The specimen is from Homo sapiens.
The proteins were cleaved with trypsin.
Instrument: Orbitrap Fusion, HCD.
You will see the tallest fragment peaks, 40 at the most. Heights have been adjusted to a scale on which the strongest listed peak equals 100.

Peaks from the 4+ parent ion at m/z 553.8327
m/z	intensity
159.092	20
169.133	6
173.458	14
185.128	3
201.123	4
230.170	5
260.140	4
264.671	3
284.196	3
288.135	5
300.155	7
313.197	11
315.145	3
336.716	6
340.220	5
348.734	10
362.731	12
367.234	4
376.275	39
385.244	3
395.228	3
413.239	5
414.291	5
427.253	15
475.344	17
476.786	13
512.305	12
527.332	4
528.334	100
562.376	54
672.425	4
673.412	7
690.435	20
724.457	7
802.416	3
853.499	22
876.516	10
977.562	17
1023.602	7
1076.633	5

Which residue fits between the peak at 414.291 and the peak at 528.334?
A difference of 114.043 is observed; it matches asparagine (N), residue mass 114.043.

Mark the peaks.
imm W at 159.092 | int(AL) at 185.128 | int(VT) at 201.123 | tag ion at 230.170 | int(TW-CO) at 260.140 | int(VAL) at 284.196 | int(TW) at 288.135 | int(EVA) at 300.155 | int(WQ) at 315.145 | y4-H2O++ at 336.716 | y1 at 376.275 | int(ALVT) at 385.244 | int(EVAL) at 413.239 | b2 at 414.291 | y2 at 475.344 | b3 at 528.334 | y3 at 562.376 | y4-H2O at 672.425 | y4-NH3 at 673.412 | y4 at 690.435 | b5 at 724.457 | b6 at 853.499 | y5 at 876.516 | y6 at 977.562 | b8 at 1023.602 | y7 at 1076.633

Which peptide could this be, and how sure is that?
[TMT6plex]-ALNPVEVALVTWQSVK[TMT6plex]
Certainty: very high
Alternative assignments: n/a